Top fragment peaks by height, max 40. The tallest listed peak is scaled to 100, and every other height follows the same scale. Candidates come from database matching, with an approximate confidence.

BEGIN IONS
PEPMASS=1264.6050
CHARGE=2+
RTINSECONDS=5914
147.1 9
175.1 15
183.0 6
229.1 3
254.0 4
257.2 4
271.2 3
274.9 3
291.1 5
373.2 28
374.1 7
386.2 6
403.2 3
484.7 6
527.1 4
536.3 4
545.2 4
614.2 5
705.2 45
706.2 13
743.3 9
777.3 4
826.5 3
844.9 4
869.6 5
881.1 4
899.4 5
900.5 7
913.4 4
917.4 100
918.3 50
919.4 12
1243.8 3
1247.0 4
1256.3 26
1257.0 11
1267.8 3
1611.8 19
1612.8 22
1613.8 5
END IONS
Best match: NRDVEETLLQVAQDPDC[Carbamidomethyl]GDVVR
Chance of being right: 90%
Modified residues: carbamidomethylation on C17; Formula: C103H170N32O40S; Precursor error: -0.7 ppm; Explained intensity: 78%; Bond coverage: 9 of 21; Species: Mus musculus; Precursor neutral mass: 2527.195 Da
Identified fragments: y1 175.1, y3 373.2, y5 545.2, y6 705.2, y8 917.4, b2 271.2, b3 386.2, b5 614.2, b6 743.3, b14 1611.8, y2-NH3 257.2, y8-H2O 899.4, y8-NH3 900.5, b2-NH3 254.0, prec-NH3 2+ 1256.3, y3 isotope 374.1, y6 isotope 706.2, y8 isotope 918.3, b14 isotope 1612.8

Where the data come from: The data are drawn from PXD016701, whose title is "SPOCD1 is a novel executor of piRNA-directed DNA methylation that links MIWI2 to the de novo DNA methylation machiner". The analysed material came from Mus musculus. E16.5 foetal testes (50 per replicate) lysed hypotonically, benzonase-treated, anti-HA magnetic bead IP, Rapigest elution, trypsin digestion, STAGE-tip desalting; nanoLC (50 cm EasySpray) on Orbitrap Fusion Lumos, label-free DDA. Sample details: material: foetal testis; time: embryonic day 16.5; genotype: wild type; treatment: benzonase; extract: anti-HA immunoprecipitation. The peptides result from digestion with trypsin. Tandem mass spectra were obtained on Orbitrap Fusion Lumos by means of HCD fragmentation. Expect fragment mass errors of up to 0.5 m/z.